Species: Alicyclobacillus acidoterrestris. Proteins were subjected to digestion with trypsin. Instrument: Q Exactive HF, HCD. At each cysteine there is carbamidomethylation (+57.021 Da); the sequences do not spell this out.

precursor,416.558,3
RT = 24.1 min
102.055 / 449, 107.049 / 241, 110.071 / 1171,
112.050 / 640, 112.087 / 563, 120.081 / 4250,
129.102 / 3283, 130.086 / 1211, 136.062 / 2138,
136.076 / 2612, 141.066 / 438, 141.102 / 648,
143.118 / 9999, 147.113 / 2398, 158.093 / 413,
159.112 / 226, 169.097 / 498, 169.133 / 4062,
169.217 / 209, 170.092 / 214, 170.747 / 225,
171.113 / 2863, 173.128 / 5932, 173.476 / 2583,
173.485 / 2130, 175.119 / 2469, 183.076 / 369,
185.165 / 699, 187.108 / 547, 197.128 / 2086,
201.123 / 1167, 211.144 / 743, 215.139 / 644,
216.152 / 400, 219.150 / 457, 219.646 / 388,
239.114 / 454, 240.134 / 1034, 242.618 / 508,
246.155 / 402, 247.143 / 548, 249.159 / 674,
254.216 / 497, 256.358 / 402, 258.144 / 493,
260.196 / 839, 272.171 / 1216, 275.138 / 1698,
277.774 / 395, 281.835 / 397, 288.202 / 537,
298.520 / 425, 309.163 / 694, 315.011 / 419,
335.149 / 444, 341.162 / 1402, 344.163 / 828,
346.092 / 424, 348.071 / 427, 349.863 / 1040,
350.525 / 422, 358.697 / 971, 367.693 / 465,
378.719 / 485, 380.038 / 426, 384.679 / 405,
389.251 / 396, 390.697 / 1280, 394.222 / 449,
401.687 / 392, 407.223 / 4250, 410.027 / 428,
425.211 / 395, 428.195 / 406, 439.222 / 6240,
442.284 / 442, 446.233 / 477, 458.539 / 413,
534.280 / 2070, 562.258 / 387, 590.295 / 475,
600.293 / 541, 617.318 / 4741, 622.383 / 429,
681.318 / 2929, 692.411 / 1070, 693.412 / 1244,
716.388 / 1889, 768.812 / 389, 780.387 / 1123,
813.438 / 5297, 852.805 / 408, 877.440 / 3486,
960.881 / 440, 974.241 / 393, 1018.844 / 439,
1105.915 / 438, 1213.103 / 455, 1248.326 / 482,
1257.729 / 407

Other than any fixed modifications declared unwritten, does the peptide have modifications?
Modified: yes (oxidation on M7).

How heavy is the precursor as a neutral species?
It is 1246.652 Da, since (m/z − 1.00728) × 3 gives that value.

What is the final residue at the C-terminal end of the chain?
Arginine, written R.

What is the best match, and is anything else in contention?
AVSIPVM[+15.9949]AKCR
Confidence in the match: very strong, 99%

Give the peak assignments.
112.09 immonium R-NH3
143.12 a2
158.09 y1-NH3
171.11 b2
175.12 y1
240.13 b3-H2O
258.14 b3
309.16 y5-CH4SO++
335.15 y2
341.16 y5++
344.16 PVM[+15.9949] internal
358.70 y6-CH4SO++
390.70 y6++
407.22 y7-CH4SO++
439.22 y7++
534.28 y4
617.32 y5-CH4SO
681.32 y5
716.39 y6-CH4SO
780.39 y6
813.44 y7-CH4SO
877.44 y7